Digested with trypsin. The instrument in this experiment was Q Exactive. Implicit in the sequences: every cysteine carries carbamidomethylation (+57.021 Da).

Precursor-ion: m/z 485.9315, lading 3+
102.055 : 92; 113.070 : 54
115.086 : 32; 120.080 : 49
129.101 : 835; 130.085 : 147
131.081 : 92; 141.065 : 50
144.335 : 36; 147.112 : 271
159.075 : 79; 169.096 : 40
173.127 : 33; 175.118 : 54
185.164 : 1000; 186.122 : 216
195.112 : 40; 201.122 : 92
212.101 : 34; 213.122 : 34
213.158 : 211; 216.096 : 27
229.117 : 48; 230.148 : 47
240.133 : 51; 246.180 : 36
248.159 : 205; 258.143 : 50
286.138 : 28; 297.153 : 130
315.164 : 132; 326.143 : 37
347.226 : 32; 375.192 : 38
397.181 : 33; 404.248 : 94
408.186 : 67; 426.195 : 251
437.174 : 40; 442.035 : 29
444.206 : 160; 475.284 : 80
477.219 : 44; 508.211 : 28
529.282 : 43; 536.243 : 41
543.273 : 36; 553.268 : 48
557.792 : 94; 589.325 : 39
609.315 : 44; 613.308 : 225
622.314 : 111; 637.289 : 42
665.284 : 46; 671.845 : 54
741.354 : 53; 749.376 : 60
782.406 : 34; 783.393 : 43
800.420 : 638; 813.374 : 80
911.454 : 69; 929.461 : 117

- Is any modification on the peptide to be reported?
  None.

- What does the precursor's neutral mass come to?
  First m/z − 1.00728, then × 3: 1454.773 Da.

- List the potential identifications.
  1. LVEGKEPNNAGVTK [99%]

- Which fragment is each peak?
  Imm-E (102.06), y1-H2O (129.10), y1-NH3 (130.09), y1 (147.11), internal VT-CO (173.13), a2 (185.16), internal GK (186.12), internal VT (201.12), internal PN (212.10), b2 (213.16), internal VE (229.12), y2-H2O (230.15), internal KE-H2O (240.13), y2 (248.16), internal KE (258.14), internal VEG (286.14), internal EGK-H2O (297.15), internal EGK (315.16), internal PNN (326.14), y3 (347.23), internal PNNA (397.18), y4 (404.25), internal EGKE (444.21), y5 (475.28), y10^2+ (529.28), internal PNNAGV (553.27), y11^2+ (557.79), y6 (589.33), y12-H2O^2+ (613.31), y12^2+ (622.31), y13^2+ (671.85), y8-H2O (782.41), y8-NH3 (783.39), y8 (800.42), y9-H2O (911.45), y9 (929.46)